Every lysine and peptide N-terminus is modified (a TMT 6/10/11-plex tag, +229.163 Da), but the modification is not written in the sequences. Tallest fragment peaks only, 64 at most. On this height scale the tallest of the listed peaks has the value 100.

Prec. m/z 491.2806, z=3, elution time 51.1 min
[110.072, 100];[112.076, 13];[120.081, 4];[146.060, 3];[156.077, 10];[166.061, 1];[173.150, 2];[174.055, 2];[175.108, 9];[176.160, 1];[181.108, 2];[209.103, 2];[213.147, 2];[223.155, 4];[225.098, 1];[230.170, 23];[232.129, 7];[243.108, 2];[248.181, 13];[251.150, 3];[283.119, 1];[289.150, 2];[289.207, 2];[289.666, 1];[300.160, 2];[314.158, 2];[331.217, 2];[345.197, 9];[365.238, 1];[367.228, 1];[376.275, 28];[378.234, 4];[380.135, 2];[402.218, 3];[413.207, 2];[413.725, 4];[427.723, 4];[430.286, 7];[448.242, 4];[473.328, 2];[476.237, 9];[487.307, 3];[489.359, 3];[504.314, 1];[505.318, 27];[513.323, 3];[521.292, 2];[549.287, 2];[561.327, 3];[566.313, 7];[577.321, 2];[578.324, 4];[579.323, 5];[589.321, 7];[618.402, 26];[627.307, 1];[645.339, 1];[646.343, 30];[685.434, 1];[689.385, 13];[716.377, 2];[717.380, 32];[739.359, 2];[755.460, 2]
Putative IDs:
1. DMLGAHLEK (prob. 0.99)
Precursor error: -4.8 ppm | Intensity explained: 70% | Cleavages seen: 8 of 8 | Measured neutral mass: 1470.820 Da | Order taken from the database: none
Identified fragments:
imm(H) 110.07
b(5)+ 717.38
b(4)+ 646.34
y(1)+ 376.28
y(2)+ 505.32
y(3)+ 618.40
intact tag 230.17
a(5)+ 689.39
b(2)+ 476.24
b(1)+ 345.20
b(3)+ 589.32
int HL-CO 223.16
b(6)++ 427.72
y(4)++ 378.23
a(2)+ 448.24
int HL 251.15
y(2)-H2O+ 487.31
a(3)+ 561.33
int AH-CO 181.11
y(4)+ 755.46
int AH 209.10

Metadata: Sample source (organism): Equus caballus. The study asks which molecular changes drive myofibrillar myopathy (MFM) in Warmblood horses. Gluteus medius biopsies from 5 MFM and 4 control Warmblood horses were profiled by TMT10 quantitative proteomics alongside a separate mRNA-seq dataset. Sample details: strain: Warmblood; material: gluteus medius muscle; mixed groups: myofibrillar myopathy and control horses in one TMT10 set; extract: RIPA buffer protein extract, tryptic peptides. Protease used: trypsin. The instrument used was Q Exactive HF.